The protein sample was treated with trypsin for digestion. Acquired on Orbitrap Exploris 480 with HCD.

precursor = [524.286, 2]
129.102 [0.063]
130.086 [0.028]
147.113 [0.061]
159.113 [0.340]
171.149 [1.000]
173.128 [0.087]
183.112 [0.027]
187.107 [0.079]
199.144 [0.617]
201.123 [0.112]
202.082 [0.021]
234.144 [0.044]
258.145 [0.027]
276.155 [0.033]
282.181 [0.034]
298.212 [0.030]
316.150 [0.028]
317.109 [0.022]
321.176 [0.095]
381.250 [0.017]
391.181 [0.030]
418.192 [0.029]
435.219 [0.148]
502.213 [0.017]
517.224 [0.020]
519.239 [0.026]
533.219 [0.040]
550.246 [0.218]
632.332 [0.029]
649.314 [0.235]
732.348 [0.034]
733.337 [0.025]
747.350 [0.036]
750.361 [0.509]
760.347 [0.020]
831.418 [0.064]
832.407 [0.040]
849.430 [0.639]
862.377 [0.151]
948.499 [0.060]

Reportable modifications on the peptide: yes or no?
No, none to report.

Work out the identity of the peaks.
{"129.102": "y1-H2O", "130.086": "y1-NH3", "147.113": "y1", "171.149": "a2", "173.128": "internal-VT-CO", "183.112": "internal-VT-H2O", "199.144": "b2", "201.123": "internal-VT", "202.082": "internal-NS", "234.144": "y2", "298.212": "b3", "316.150": "internal-TVD", "317.109": "internal-DNS", "321.176": "y3", "381.250": "b4-H2O", "418.192": "y4-NH3", "435.219": "y4", "533.219": "y5-NH3", "550.246": "y5", "649.314": "y6", "732.348": "y7-H2O", "733.337": "y7-NH3", "750.361": "y7", "831.418": "y8-H2O", "832.407": "y8-NH3", "849.430": "y8", "948.499": "y9"}

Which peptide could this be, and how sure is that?
1) VVVTVDNSSK 99%
Further peaks fit a co-eluting peptide: SVDDIQDEK, 2+, precursor 524.74. Ions: b2 187.107, y2 276.155, y3 391.181, y4 519.239, y6 747.350, y7 862.377